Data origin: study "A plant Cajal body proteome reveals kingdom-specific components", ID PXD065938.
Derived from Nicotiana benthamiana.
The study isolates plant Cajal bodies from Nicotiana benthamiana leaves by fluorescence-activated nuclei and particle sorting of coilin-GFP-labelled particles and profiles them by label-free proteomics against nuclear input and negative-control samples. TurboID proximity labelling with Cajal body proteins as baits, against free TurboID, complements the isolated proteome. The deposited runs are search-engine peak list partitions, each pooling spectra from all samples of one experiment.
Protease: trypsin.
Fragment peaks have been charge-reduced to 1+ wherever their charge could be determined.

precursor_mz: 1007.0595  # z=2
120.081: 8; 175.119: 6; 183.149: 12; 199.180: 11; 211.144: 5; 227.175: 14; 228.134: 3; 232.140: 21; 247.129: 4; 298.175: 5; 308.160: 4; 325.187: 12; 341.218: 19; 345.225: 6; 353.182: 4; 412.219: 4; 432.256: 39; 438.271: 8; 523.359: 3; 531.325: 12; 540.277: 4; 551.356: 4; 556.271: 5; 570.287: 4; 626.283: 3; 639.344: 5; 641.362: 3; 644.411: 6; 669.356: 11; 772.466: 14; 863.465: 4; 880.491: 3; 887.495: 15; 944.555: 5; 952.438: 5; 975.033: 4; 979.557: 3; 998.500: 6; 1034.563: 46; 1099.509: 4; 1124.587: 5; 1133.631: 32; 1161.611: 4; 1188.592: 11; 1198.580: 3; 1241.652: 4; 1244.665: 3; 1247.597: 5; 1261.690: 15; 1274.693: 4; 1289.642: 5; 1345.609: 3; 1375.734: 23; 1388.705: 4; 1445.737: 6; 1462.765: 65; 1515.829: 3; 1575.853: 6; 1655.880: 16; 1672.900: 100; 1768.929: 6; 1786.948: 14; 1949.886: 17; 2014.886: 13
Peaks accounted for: immonium F 120.08, y1 175.12, int PI-28 183.15, a2 199.18, int PI 211.14, b2 227.18, int LN 228.13, y2 232.14, int PIS 298.18, int LNP 325.19, b3 341.22, y3 345.23, int NPIS 412.22, y4 432.26, b4 438.27, a5 523.36, y5 531.33, int PISNQ 540.28, b5 551.36, int PISNQV 639.34, y6 644.41, y7 772.47, b8-17 863.47, b8 880.49, y8 887.50, b9 979.56, y9 1034.56, y10 1133.63, b11 1241.65, y11-17 1244.67, y11 1261.69, y12 1375.73, y13-17 1445.74, y13 1462.77, y14 1575.85, y15-17 1655.88, y15 1672.90, y16-18 1768.93, y16 1786.95
Interpretation: LLNPISNQVFDQLVSIGR
Probability: 99%
Elemental formula: C90H149N25O27 | Mass error: -0.5 ppm | Matched intensity: 81% | Backbone bonds with an ion: 16 of 17 | Neutral mass: 2012.104 Da | Residues whose order the peaks leave open: none